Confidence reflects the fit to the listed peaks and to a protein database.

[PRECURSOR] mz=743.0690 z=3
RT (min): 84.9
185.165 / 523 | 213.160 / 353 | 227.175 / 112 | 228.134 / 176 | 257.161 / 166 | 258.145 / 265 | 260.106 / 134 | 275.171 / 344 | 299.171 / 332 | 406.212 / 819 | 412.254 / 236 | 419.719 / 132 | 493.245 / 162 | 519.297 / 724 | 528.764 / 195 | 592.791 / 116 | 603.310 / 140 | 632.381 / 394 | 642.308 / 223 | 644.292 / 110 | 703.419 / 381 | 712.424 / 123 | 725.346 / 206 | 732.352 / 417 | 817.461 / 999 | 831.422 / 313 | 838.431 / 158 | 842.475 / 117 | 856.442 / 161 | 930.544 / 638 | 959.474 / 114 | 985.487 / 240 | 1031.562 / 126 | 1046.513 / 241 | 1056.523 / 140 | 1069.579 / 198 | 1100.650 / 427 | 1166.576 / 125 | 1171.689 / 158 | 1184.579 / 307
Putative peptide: VLDDAQTIEAAGLLNAIIMQK (0.99)
Calculated monoisotopic mass: 2226.1930 Da | Precursor error: -3.5 ppm | Backbone bonds with an ion: 14 of 20 | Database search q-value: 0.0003 | Protein match: NSFL1 cofactor p47 (PSYICH_LOCUS3649, A0A9P0CI14) | Protein positions: 343-363 | Taxon: Psylliodes chrysocephalus | Measured neutral mass: 2226.185 Da | Residues the ladder does not order: V1-L2, D3-Q6, T7-I8, Q20-K21
Peak labels: y7 (817.46) | y3 (406.21) | y4 (519.30) | y8 (930.54) | a2 (185.17) | y10 (1100.65) | y5 (632.38) | y6 (703.42) | b2 (213.16) | y2 (275.17) | internal-LNA (299.17) | b12 (1184.58) | y2-NH3 (258.15) | b9 (985.49) | internal-LLNA (412.25) | b6 (642.31) | b7-H2O (725.35) | internal-LN (228.13) | y2-H2O (257.16) | b8 (856.44) | b8-H2O (838.43) | y11 (1171.69) | b10 (1056.52) | internal-MQ (260.11) | b12-H2O (1166.58) | internal-LL (227.18)

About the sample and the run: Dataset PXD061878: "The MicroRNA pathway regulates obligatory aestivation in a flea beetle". Species: Psylliodes chrysocephalus. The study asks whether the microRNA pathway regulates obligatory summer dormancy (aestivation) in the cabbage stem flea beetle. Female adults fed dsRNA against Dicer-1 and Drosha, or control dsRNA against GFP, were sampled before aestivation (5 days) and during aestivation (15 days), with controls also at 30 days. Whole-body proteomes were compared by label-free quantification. Conditions of this sample: material: whole body, adult females (pool of 4). Protease used: trypsin. Fragmentation: HCD; instrument: Q Exactive.